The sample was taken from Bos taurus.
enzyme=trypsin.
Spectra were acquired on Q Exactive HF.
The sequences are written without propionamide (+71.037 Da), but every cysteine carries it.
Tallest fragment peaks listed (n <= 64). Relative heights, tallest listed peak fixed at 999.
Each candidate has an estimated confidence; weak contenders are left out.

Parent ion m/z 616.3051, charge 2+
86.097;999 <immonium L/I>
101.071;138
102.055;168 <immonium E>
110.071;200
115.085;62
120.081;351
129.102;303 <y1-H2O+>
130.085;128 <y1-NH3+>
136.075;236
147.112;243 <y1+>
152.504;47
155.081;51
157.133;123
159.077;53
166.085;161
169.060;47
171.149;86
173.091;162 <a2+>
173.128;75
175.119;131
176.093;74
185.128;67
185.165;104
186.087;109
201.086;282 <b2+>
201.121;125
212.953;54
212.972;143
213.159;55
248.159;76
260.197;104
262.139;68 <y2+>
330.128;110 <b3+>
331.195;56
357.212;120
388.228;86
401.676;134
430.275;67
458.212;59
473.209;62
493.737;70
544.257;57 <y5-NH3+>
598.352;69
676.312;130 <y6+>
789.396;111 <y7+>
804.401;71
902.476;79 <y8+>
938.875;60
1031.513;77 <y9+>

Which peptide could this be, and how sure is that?
AEELLDGIQ[Deamidated]DK
Chance of being right: 0.95

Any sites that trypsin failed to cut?
No missed cleavages.

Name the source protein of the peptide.
N-acetylneuraminate lyase (NPL, Q29RY9), residues 155 to 165.

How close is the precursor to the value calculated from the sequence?
The error is -1.9 ppm relative to the theoretical m/z of 616.3063.

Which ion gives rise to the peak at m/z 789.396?
m/z 789.396 represents y7+, namely the last 7 residues (LDGIQDK), charge 1+.